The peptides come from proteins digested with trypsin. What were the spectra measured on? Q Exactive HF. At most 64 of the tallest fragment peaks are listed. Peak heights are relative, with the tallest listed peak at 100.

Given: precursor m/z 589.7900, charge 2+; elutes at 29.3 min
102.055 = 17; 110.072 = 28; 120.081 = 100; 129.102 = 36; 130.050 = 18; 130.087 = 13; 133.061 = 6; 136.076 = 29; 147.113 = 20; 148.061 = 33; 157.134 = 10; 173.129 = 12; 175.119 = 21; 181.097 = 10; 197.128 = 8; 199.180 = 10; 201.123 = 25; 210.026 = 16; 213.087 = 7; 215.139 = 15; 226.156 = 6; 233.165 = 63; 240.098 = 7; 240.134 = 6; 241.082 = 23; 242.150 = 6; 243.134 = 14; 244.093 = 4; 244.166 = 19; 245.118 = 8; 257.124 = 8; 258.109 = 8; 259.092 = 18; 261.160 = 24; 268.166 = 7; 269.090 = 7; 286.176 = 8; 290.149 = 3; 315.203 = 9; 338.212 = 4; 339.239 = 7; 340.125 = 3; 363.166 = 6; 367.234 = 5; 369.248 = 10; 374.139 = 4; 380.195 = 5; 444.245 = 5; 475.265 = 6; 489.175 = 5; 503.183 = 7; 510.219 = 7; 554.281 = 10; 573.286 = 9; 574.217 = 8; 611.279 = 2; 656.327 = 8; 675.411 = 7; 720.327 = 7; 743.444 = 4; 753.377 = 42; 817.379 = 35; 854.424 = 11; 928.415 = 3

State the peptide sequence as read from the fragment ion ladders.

At charge 2+, a precursor m/z of 589.7900 gives a neutral mass of 1177.565 Da.

y series, read from the C-terminus, beginning at water plus a proton (19.018):
y1 147.113: +128.095 = K
y2 244.166: +97.053 = P
y3 315.203: +71.037 = A
y4 444.245: +129.042 = E
y5 573.286: +129.041 = E
y6 720.327: +147.041 = M(+15.99)
y7 817.379: +97.052 = P
Spacing between the final y ion and MH+: 361.19 = a gap of unknown composition

What the steps support is [361.19]PM[Oxidation]EEAPK; they leave the rest open.

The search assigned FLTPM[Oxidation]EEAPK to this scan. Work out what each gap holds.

361.19: FLT, 361.200 by calculation
The whole peptide comes to 1177.569 Da, against 1177.565 measured.

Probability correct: 99%
Fragment matches:
102.055	Imm-E
120.081	Imm-F
129.102	y1-H2O
130.087	y1-NH3
147.113	y1
226.156	y2-H2O
233.165	a2
244.166	y2
261.160	b2
315.203	y3
374.139	internal PM[Oxidation]E
444.245	y4
503.183	internal PM[Oxidation]EE
573.286	y5
574.217	internal PM[Oxidation]EEA
656.327	y6-CH4SO
720.327	y6
753.377	y7-CH4SO
817.379	y7
854.424	y8-CH4SO